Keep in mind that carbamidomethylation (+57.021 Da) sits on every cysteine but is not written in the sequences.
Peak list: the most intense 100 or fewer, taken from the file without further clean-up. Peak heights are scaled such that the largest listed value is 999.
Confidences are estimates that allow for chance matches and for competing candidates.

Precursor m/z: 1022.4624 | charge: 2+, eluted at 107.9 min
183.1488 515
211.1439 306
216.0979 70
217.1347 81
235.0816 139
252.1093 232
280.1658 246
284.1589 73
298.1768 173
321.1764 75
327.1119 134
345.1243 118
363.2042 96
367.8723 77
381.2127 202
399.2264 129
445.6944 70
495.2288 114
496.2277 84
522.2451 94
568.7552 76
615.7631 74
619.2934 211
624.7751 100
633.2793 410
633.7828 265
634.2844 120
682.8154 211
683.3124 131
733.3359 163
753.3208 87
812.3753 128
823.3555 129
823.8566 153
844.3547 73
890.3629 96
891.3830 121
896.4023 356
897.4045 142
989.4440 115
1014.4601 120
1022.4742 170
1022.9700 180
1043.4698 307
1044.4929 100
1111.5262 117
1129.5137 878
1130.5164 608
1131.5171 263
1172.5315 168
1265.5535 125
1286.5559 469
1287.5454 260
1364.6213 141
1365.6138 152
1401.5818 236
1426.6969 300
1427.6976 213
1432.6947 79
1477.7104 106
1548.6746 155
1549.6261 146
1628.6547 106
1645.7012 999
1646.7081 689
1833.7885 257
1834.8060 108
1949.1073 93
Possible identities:
1. PLSTPFDNEFYNGLCNR (99%)
Chemical formula: C90H130N24O29S | Calculated monoisotopic mass: 2042.9156 Da | Precursor error: -2.6 ppm | Matched intensity: 46% | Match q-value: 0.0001 | Protein match: Complement component C9 (C9, P02748) | Order not fixed by the main ion series: P1-L2, G13-R17
Annotation:
1645.7012: y13
1646.7081: y13 iso1
183.1488: a2
1286.5559: y10
896.4023: y7
1043.4698: y8
211.1439: b2
1833.7885: y15
280.1658: b3-H2O
1401.5818: y11
619.2934: y5
381.2127: b4-H2O
298.1768: b3
1172.5315: y9
733.3359: y6
1548.6746: y12
823.8566: y13^2 iso1
897.4045: y7 iso1
823.3555: y13^2
399.2264: b4
1834.8060: y15 iso1
1628.6547: y13-NH3
522.2451: y8^2

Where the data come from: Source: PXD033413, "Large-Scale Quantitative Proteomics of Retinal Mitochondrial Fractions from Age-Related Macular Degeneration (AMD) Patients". Source species: Homo sapiens. Proteins were subjected to digestion with trypsin. MS/MS acquired on Orbitrap Fusion Lumos.